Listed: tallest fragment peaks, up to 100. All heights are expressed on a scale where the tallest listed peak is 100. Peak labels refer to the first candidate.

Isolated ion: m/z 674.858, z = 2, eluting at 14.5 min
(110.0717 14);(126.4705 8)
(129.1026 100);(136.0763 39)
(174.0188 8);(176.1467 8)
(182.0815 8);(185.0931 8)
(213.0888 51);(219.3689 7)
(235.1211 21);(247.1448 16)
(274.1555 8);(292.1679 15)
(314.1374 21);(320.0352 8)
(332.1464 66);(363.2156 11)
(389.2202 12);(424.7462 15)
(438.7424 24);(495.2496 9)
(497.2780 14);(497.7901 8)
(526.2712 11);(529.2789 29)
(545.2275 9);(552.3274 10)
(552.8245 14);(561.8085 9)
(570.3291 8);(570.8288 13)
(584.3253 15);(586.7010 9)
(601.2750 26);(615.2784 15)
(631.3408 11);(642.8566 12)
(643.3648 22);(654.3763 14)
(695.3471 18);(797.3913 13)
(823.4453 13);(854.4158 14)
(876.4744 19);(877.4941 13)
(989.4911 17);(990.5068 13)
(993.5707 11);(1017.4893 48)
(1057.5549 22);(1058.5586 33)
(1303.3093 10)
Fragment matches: y1 (182.0815), y6 (695.3471), y7 (823.4453), y9 (1057.5549), y9++ (529.2789), b2 (292.1679), b3 (389.2202), b4 (526.2712), b5 (654.3763), b10++ (584.3253), b2-H2O (274.1555), b8-H2O++ (497.2780), internal-PHK (363.2156), H immonium (110.0717), Y immonium (136.0763)
Proposed peptide: KYPHKPIM[Oxidation]GVY
Estimated confidence: probable
Close rivals: KYPHKP[Oxidation]IMGVY (outside chance)
Modified residues: oxidation on M8
Chemical formula: C64H97N15O15S
Calculated mass: 1347.7009 Da
Matched intensity: 25%
Backbone bonds with an ion: 5 of 10
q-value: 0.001
Source protein: Acetyltransferase (SAMN02745219_01243, A0A1M6ELP2)
Peptide ends: one end was not made by the enzyme
Residues whose order the peaks leave open: K1-Y2, P6-V10

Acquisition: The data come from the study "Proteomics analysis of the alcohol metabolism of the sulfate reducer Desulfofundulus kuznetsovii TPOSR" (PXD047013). The sample under study is from Desulfofundulus sp. TPOSR. Conditions of this sample: strain: TPOSR (DSM 110707); genome: GCF_011393055.1; material: cells; treatment: lactate (20 mM) as electron donor; time: mid-exponential phase. Proteolytic enzyme: trypsin. Which instrument and fragmentation? Orbitrap Exploris 480 and HCD.